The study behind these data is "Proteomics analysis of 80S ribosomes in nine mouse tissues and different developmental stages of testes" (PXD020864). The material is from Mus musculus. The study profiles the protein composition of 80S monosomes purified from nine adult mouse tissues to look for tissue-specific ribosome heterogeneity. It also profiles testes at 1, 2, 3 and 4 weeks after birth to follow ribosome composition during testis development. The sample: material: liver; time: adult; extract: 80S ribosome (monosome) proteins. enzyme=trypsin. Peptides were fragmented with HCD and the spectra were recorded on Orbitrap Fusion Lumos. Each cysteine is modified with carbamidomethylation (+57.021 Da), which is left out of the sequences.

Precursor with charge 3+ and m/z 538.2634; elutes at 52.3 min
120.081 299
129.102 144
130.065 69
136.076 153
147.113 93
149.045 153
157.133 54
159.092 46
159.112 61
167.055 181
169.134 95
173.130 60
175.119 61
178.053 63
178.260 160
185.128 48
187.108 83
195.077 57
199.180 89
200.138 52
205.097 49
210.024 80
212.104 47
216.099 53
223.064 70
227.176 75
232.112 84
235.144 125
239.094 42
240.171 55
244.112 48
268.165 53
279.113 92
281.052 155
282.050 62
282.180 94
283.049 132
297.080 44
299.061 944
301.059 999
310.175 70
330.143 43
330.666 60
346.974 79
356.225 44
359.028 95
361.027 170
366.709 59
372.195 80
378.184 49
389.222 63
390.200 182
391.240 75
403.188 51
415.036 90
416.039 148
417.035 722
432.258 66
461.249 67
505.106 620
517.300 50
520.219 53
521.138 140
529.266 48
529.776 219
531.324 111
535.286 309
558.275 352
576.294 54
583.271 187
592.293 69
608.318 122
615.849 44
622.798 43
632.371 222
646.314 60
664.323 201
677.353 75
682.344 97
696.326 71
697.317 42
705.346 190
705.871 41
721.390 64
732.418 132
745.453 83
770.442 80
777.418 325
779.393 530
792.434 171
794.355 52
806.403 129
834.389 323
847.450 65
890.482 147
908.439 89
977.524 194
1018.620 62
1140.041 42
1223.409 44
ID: RTNWFEPVGSEYK
Certainty: 99%
Other possibilities: none
PTMs: none
Formula: C74H105N19O22
Error: +0.1 ppm
Protein: Dimethylglycine dehydrogenase, mitochondrial (Dmgdh, Q9DBT9)
Measured neutral mass: 1611.768 Da
Annotation: immonium F (120.081) | y1-H2O (129.102) | immonium Y (136.076) | y1 (147.113) | immonium W (159.092) | y2 (310.175) | b3 (372.195) | y7(2+) (390.200) | b4 (558.275) | y5 (583.271) | y6-H2O (664.323) | a5 (677.353) | y6 (682.344) | b5 (705.346) | y7 (779.393) | b6 (834.389) | y8 (908.439)